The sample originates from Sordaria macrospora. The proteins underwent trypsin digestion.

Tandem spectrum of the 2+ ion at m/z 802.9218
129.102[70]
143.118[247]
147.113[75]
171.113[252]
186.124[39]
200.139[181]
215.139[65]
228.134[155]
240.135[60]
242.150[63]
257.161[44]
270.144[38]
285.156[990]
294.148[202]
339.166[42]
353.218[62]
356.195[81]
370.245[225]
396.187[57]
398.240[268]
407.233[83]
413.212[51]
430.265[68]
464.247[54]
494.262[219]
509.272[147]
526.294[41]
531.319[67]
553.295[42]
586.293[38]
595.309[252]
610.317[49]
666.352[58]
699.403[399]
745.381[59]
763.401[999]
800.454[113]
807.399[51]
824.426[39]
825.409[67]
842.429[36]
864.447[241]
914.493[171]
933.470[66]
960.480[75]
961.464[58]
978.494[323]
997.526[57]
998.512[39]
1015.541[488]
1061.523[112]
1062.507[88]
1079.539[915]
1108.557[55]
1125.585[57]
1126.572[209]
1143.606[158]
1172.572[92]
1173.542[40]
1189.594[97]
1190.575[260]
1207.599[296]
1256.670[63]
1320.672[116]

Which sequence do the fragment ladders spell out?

Precursor neutral mass is 1603.829 Da (m/z 802.9218, charge state 2+).

Take water plus a proton (19.018) as the start and read the y series from the C-terminus:
y1 147.113: +128.095 = K
y2 294.148: +147.035 = M(+15.99)
y3 407.233: +113.085 = L/I
y4 494.262: +87.029 = S
y5 595.309: +101.047 = T
y6 666.352: +71.043 = A
y7 763.401: +97.049 = P
y8 864.447: +101.046 = T
y9 978.494: +114.047 = N
y10 1079.539: +101.045 = T
y11 1207.599: +128.060 = Q
y12 1320.672: +113.073 = L/I
Intact peptide (MH+) less the final y ion: 284.16 = a gap consistent with Q + R

The b ladder begins at 1.007 (a proton) and is read from the N-terminus:
b2 171.113: +170.106 = a gap consistent with A + V, or G + L/I
b3 285.156: +114.043 = N
b4 398.240: +113.084 = L/I
b5 526.294: +128.054 = Q
b? 842.429: +316.135 = a gap consistent with C(+57.02) + R

Reading, N- to C-terminus: <170.106>NLQTNTPATSLM[+15.9949]K (unresolved stretches are given as masses). Leu and Ile weigh the same, so both are written L.

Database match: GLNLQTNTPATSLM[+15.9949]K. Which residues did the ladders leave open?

- GL: calculated 170.106, observed 170.106
Whole peptide: calculated 1603.824 Da, measured 1603.829.

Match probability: 99%
Assignments: 147.113 is y1, 294.148 is y2, 407.233 is y3, 494.262 is y4, 595.309 is y5, 666.352 is y6, 763.401 is y7, 864.447 is y8, 978.494 is y9, 1079.539 is y10, 1207.599 is y11, 1320.672 is y12, 171.113 is b2, 285.156 is b3, 398.240 is b4, 526.294 is b5, 842.429 is b8, 129.102 is y1-H2O, 430.265 is y4-CH4SO, 699.403 is y7-CH4SO, 745.381 is y7-H2O, 800.454 is y8-CH4SO, 914.493 is y9-CH4SO, 960.480 is y9-H2O, 961.464 is y9-NH3, 1015.541 is y10-CH4SO, 1061.523 is y10-H2O, 1062.507 is y10-NH3, 1143.606 is y11-CH4SO, 1189.594 is y11-H2O, 1190.575 is y11-NH3, 509.272 is b5-NH3, 610.317 is b6-NH3, 824.426 is b8-H2O, 825.409 is b8-NH3, 143.118 is a2, 257.161 is a3, 370.245 is a4, 200.139 is int. LN-CO, 228.134 is int. LN, 242.150 is int. LQ, 270.144 is int. TPA, 356.195 is int. NLQ